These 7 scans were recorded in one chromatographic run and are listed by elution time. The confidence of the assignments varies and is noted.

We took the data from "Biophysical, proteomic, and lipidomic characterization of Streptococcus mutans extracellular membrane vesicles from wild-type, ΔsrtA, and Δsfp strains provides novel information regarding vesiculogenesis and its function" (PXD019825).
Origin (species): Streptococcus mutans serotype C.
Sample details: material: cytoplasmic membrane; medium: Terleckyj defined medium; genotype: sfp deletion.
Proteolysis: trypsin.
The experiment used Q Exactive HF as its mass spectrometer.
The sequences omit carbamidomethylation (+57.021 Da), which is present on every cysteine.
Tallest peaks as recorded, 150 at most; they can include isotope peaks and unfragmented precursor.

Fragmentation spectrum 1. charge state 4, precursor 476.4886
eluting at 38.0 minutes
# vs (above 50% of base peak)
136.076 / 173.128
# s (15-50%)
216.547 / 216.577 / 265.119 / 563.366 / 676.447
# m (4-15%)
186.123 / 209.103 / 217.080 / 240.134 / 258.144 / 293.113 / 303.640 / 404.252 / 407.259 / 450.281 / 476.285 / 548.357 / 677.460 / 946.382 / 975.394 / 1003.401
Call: SGDDDERESVHLIFRK [probable, 90%]
Theoretical neutral mass: 1901.9232 Da
Mass error: +1.1 ppm
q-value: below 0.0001
Taxon: Streptococcus mutans
Observed mass: 1901.925 Da
Matched peaks: 450.281 (y3); 563.366 (y4); 676.447 (y5); 407.259 (y6++)

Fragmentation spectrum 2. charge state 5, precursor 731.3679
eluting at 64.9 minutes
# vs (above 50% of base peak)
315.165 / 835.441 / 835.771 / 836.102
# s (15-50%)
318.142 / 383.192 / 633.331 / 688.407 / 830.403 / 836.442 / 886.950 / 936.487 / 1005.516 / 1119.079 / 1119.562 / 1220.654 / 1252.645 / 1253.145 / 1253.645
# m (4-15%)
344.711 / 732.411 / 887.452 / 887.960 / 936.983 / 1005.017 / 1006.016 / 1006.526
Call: SQVFSTAADNQPAVDIHVLQGERPM(ox)AADNKTLGR [possible, 60%]; none of these [possible, 40%]
Observed mass: 3651.803 Da
Matched peaks: 688.407 (y6); 344.711 (y6++); 830.403 (y15++); 886.950 (y16++); 936.487 (y17++); 1005.017 (y18++); 1119.079 (y20++); 1252.645 (y23++); 835.441 (y23+++); 315.165 (b3); 1220.654 (y23-CH4SO++); 383.192 (int PAVD); 633.331 (int PAVDIH); 835.771 (y23+++ iso1); 836.102 (y23+++ iso2); 836.442 (y23+++ iso3); 887.452 (y16++ iso1); 887.960 (y16++ iso2); 936.983 (y17++ iso1); 1253.145 (y23++ iso1); 1253.645 (y23++ iso2)

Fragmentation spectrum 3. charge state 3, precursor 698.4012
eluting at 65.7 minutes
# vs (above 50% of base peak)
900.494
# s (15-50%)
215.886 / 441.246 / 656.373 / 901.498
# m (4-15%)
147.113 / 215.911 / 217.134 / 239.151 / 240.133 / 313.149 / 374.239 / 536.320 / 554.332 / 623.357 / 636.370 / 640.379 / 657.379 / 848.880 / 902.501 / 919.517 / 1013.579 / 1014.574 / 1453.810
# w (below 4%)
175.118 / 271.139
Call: QKGVNIPNTKIPFPALAER [probable, 90%]
Theoretical neutral mass: 2092.1793 Da
Mass error: +1.2 ppm
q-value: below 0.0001
Taxon: Streptococcus mutans
Observed mass: 2092.182 Da
Matched peaks: 175.118 (y1); 656.373 (y6); 900.494 (y8); 1013.579 (y9); 1453.810 (y13); 640.379 (b6); 239.151 (b2-H2O); 240.133 (b2-NH3); 623.357 (b6-NH3); 271.139 (int GVN); 313.149 (int PNT); 441.246 (int PNTK); 554.332 (int PNTKI); 657.379 (y6 iso1); 901.498 (y8 iso1); 902.501 (y8 iso2); 1014.574 (y9 iso1)

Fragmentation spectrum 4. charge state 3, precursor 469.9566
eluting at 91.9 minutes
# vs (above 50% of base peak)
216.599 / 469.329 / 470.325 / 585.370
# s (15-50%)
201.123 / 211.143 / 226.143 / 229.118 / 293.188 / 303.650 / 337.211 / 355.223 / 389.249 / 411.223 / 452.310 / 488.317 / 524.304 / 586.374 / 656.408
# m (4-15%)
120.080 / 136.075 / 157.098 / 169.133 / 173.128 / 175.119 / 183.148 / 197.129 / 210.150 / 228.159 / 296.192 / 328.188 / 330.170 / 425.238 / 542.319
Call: VEVTIPLAPVTLR [confident, 99%]
Theoretical neutral mass: 1406.8497 Da
Mass error: -1.2 ppm
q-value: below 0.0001
Taxon: Streptococcus mutans
Observed mass: 1406.848 Da
Matched peaks: 175.119 (y1); 389.249 (y3); 488.317 (y4); 585.370 (y5); 293.188 (y5++); 656.408 (y6); 229.118 (b2); 328.188 (b3); 542.319 (b5); 411.223 (b4-H2O); 524.304 (b5-H2O); 201.123 (a2); 169.133 (int PV-CO); 183.148 (int IP-CO); 197.129 (int PV); 211.143 (int IP); 586.374 (y5 iso1)

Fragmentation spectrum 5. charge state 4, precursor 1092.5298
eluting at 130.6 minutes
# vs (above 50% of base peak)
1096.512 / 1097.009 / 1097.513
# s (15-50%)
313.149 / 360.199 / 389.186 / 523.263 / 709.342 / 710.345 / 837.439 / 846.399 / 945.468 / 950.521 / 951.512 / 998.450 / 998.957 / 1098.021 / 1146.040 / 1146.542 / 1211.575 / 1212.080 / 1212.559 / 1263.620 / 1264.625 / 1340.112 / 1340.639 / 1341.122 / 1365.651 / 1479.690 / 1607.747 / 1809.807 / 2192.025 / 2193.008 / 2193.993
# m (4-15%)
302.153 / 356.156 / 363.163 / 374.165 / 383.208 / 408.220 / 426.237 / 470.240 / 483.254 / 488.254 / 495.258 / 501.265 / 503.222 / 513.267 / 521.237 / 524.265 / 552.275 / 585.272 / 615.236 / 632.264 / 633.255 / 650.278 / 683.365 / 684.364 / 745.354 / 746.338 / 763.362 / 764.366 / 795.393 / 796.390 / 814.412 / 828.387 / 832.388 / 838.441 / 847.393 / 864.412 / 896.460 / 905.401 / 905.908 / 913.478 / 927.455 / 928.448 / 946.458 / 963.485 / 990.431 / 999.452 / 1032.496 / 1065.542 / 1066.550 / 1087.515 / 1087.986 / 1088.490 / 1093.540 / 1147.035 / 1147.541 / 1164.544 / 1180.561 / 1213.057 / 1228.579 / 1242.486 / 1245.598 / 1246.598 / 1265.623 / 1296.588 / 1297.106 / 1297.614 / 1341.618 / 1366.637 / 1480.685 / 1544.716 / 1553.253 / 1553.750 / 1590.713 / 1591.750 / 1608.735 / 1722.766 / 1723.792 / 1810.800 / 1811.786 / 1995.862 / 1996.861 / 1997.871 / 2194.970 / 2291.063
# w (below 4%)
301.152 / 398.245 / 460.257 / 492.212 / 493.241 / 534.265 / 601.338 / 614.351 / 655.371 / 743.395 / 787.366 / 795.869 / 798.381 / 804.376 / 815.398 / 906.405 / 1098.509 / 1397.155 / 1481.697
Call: SATNFEITVSNVPNTISGIMVPVWSDQNGQDDIKWYNAR [possible, 50%]; SATNFELTVSNVPNTISGIMVPVWSDQNGQDDIKWYNAR [possible, 50%]
Observed mass: 4366.090 Da
Matched peaks, taking the likeliest candidate: 360.199 (y3); 523.263 (y4); 709.342 (y5); 837.439 (y6); 950.521 (y7); 1065.542 (y8); 1180.561 (y9); 1365.651 (y11); 1479.690 (y12); 1607.747 (y13); 804.376 (y13++); 1722.766 (y14); 1809.807 (y15); 905.401 (y15++); 1995.862 (y16); 998.450 (y16++); 2192.025 (y18); 1096.512 (y18++); 2291.063 (y19); 1146.040 (y19++); 1211.575 (y20++); 1340.112 (y23++); 374.165 (b4); 521.237 (b5); 650.278 (b6); 763.362 (b7); 864.412 (b8); 963.485 (b9); 1164.544 (b11); 1263.620 (b12); 1590.713 (y13-NH3); 795.869 (y13-NH3++); 1087.515 (y18-H2O++); 1087.986 (y18-NH3++); 356.156 (b4-H2O); 503.222 (b5-H2O); 632.264 (b6-H2O); 633.255 (b6-NH3); 745.354 (b7-H2O); 746.338 (b7-NH3); 846.399 (b8-H2O); 945.468 (b9-H2O); 946.458 (b9-NH3); 1032.496 (b10-H2O); 1245.598 (b12-H2O); 493.241 (a5); 301.152 (int VSN); 302.153 (int GIM); 313.149 (int PNT); 363.163 (int TNF); 383.208 (int PVW); 389.186 (int SGIM); 426.237 (int PNTI); 470.240 (int PVWS); 492.212 (int TNFE); 513.267 (int PNTIS); 524.265 (y4 iso1); 710.345 (y5 iso1); 764.366 (b7 iso1); 838.441 (y6 iso1); 905.908 (y15++ iso1); 906.405 (y15++ iso2); 998.957 (y16++ iso1); 999.452 (y16++ iso2); 1066.550 (y8 iso1); 1088.490 (y18-NH3++ iso1); 1097.009 (y18++ iso1); 1097.513 (y18++ iso2); 1098.021 (y18++ iso3); 1146.542 (y19++ iso1); 1147.035 (y19++ iso2); 1147.541 (y19++ iso3); 1212.080 (y20++ iso1); 1246.598 (b12-H2O iso1); 1264.625 (b12 iso1); 1265.623 (b12 iso2); 1480.685 (y12 iso1); 1481.697 (y12 iso2); 1810.800 (y15 iso1); 1996.861 (y16 iso1); 1997.871 (y16 iso2)

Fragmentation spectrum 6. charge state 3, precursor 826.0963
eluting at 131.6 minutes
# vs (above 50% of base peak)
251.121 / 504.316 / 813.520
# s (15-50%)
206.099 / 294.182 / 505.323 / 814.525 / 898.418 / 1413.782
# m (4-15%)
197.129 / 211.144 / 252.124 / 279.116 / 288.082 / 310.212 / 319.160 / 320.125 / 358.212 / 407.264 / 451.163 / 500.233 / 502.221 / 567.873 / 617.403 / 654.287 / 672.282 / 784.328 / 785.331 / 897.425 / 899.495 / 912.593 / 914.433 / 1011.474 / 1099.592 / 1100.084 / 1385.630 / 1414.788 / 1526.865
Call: MFGDDLAAEIEEDKVPVLPIFK [confident, 99%]
Theoretical neutral mass: 2475.2607 Da
Mass error: +2.6 ppm
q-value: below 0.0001
Taxon: Streptococcus mutans
Observed mass: 2475.267 Da
Matched peaks: 294.182 (y2); 407.264 (y3); 504.316 (y4); 617.403 (y5); 813.520 (y7); 912.593 (y8); 1413.782 (y12); 1526.865 (y13); 899.495 (y16++); 1099.592 (y20++); 279.116 (b2); 451.163 (b4); 251.121 (a2); 197.129 (int VP); 211.144 (int LP); 288.082 (int GDD); 310.212 (int PVL); 320.125 (int FGD); 358.212 (int PIF); 252.124 (a2 iso1); 505.323 (y4 iso1); 814.525 (y7 iso1); 1100.084 (y20++ iso1); 1414.788 (y12 iso1)

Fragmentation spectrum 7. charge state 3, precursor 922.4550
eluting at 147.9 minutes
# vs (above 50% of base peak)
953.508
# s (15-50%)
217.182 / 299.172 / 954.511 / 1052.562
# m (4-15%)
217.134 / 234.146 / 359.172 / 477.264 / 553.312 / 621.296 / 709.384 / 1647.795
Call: GIQWLSYGSMPFNTMVPFFTQVSK [possible, 60%]; none of these [possible, 40%]
Observed mass: 2764.343 Da
Matched peaks: 234.146 (y2); 709.384 (y6); 953.508 (y8); 477.264 (y8++); 1052.562 (y9); 299.172 (b3); 359.172 (int PFN); 954.511 (y8 iso1)